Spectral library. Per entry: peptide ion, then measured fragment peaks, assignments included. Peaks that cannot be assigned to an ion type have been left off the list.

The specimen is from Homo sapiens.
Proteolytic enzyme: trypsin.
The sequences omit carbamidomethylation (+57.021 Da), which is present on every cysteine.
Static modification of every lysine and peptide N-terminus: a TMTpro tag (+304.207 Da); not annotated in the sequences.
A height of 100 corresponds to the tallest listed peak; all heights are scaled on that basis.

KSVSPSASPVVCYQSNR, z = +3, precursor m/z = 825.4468
175.118,26.5 y1
272.134,6.0 y2-NH3
284.160,5.3 VSP internal
289.161,6.2 y2
296.196,6.6 PVV internal
305.214,20.1 whole tag
343.160,7.4 SPSA internal
369.261,7.4 b1++
376.193,10.8 y3
412.777,12.7 b2++
452.159,10.8 CYQ internal
456.227,5.8 PVVC internal
462.312,11.3 b3++
496.822,4.7 b4-H2O++
504.251,7.4 y4
505.827,21.1 b4++
539.281,5.4 PSASPV internal
597.870,11.7 b6++
633.389,7.4 b7++
667.316,17.3 y5
667.899,9.4 b8-H2O++
676.905,11.3 b8++
737.515,7.9 b1
774.964,7.0 b10++
775.465,7.9 b10++ 13C
810.319,4.7 y6-NH3
827.345,45.1 y6
895.620,7.8 a3
923.617,9.5 b3
926.413,37.6 y7
927.416,39.1 y7 13C
1010.647,9.0 b4
1025.481,18.6 y8
1105.514,7.9 y9-NH3
1106.511,9.5 y9-NH3 13C
1122.533,74.4 y9
1123.536,100.0 y9 13C
1209.565,32.7 y10
1210.568,44.4 y10 13C
1280.603,19.7 y11
1281.604,29.3 y11 13C
1367.633,12.5 y12
1447.672,17.7 y13-NH3
1464.687,58.0 y13
1534.706,11.4 y14-NH3
1551.717,26.9 y14
1650.783,6.0 y15
1737.819,13.3 y16
Posterior probability: 99%

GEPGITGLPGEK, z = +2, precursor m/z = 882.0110
155.081,5.6 PG internal
268.165,3.0 PGI internal
284.123,2.1 EPG internal
305.213,10.9 whole tag
334.240,1.3 a1
362.235,15.1 b1
369.213,3.8 PGIT internal
426.234,6.4 PGITG internal
451.319,21.6 y1
463.283,19.6 a2
491.278,51.7 b2
539.317,4.2 PGITGL internal
562.351,2.6 y2-H2O
580.362,3.5 y2
588.329,2.7 b3
637.382,5.6 y3
645.351,15.3 b4
716.424,3.4 y4-H2O
730.440,12.6 a5
734.435,100.0 y4
758.435,14.8 b5
831.490,1.4 a6
841.473,3.5 b6-H2O
847.519,6.4 y5
859.483,9.6 b6
888.509,1.6 a7
898.495,4.7 b7-H2O
904.541,10.8 y6
916.504,28.4 b7
1001.592,14.3 a8
1005.588,9.0 y7
1011.585,1.4 b8-H2O
1029.588,25.2 b8
1272.744,10.1 y10
Posterior probability: 99%

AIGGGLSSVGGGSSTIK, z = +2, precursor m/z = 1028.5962
305.213,47.0 whole tag
348.256,26.2 a1
376.251,100.0 b1
451.319,71.5 y1
461.340,15.3 a2
489.335,40.1 b2
546.356,17.1 b3
564.403,26.6 y2
603.378,9.6 b4
647.441,5.3 y3-H2O
660.399,39.1 b5
665.451,15.1 y3
745.488,17.6 a6
752.483,13.8 y4
773.482,36.0 b6
839.515,5.4 y5
842.505,6.2 b7-H2O
860.515,24.6 b7
896.534,13.2 y6
919.548,10.6 a8
929.537,30.7 b8-H2O
947.547,32.6 b8
953.559,7.2 y7
992.567,7.5 y8-H2O
1010.577,62.2 y8
1018.620,12.2 a9
1046.614,17.5 b9
1103.636,10.0 b10
1109.643,12.2 y9
1160.654,10.4 b11
1196.679,8.8 y10
1197.680,9.8 y10 13C
1217.674,5.6 b12
1265.699,6.4 y11-H2O
1283.708,11.0 y11
1284.713,13.1 y11 13C
1391.737,5.3 b14
1392.750,8.8 b14 13C
1453.822,4.4 y13
1492.783,7.1 b15
1510.835,6.0 y14
1511.845,7.5 y14 13C
1567.858,12.9 y15
1568.859,18.9 y15 13C
Posterior probability: 99%

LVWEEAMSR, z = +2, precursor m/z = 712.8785
158.092,25.0 y1-NH3
159.091,36.4 immonium W
175.118,70.8 y1
245.123,28.9 y2-NH3
305.214,55.7 whole tag
390.302,43.7 a1
418.298,94.5 b1
464.228,100.0 y4
517.366,70.0 b2
593.271,37.2 y5
703.444,59.7 b3
832.486,29.7 b4
908.391,43.5 y7
1007.458,40.2 y8
1032.562,34.7 b6
Posterior probability: 99%

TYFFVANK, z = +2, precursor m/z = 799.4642
136.075,3.6 immonium Y
283.143,4.7 YF-CO internal
295.143,4.4 FF internal
305.213,31.5 whole tag
311.138,11.1 YF internal
378.266,10.7 a1
394.210,3.4 FFV internal
406.261,59.6 b1
451.319,32.6 y1
458.206,8.1 YFF internal
541.329,18.9 a2
551.313,12.0 b2-H2O
565.362,29.4 y2
569.324,52.3 b2
636.399,57.2 y3
688.397,30.9 a3
716.393,92.4 b3
735.467,29.7 y4
835.466,34.2 a4
845.452,2.5 b4-H2O
863.460,100.0 b4
865.510,3.1 y5-NH3
882.535,17.3 y5
934.534,12.4 a5
962.529,53.6 b5
1029.604,10.4 y6
1033.566,20.9 b6
1147.609,11.6 b7
1148.603,12.8 b7 13C
1192.668,6.5 y7
Posterior probability: 99%

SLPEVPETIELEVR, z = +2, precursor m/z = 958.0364
175.118,57.8 y1
274.186,58.2 y2
305.213,24.1 whole tag
364.250,12.3 a1
392.246,100.0 b1
477.335,33.8 a2
505.330,57.2 b2
516.313,32.9 y4
731.425,43.9 b4
830.493,49.6 b5
859.486,38.5 y7
1085.580,35.2 y9
1184.649,30.9 y10
1185.653,31.0 y10 13C
1186.656,36.4 y10 13C2
1410.746,64.0 y12
Posterior probability: 99%